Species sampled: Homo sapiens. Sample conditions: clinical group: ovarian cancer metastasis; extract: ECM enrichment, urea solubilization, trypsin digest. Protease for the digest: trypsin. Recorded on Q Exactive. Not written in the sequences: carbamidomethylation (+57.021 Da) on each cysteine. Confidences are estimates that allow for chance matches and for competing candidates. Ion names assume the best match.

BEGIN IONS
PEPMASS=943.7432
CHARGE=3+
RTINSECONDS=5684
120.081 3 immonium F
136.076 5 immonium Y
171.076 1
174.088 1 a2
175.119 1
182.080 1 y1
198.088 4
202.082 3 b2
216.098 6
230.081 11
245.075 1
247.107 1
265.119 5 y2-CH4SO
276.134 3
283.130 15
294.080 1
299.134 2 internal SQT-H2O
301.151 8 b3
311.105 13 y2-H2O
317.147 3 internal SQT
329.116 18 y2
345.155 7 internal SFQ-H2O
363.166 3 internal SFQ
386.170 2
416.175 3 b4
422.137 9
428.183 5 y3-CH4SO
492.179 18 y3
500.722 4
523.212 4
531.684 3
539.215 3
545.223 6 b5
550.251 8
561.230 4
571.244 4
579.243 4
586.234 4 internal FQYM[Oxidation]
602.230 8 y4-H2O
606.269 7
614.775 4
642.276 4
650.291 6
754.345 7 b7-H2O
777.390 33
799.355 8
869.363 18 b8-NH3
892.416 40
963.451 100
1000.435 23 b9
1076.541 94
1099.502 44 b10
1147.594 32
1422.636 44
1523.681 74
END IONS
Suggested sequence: NSVDELNNNVEAVSQTSSSSFQYM[Oxidation]Y (fairly high)
Theoretical neutral mass: 2828.2083 Da
Error: -0.2 ppm
Matched intensity: 28%
Bonds covered: 9 of 24
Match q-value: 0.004
From protein: Fibrinogen beta chain (FGB, P02675)
Observed mass: 2828.208 Da
Residues whose order the peaks leave open: N1-S2, L6-N9, E11-Q22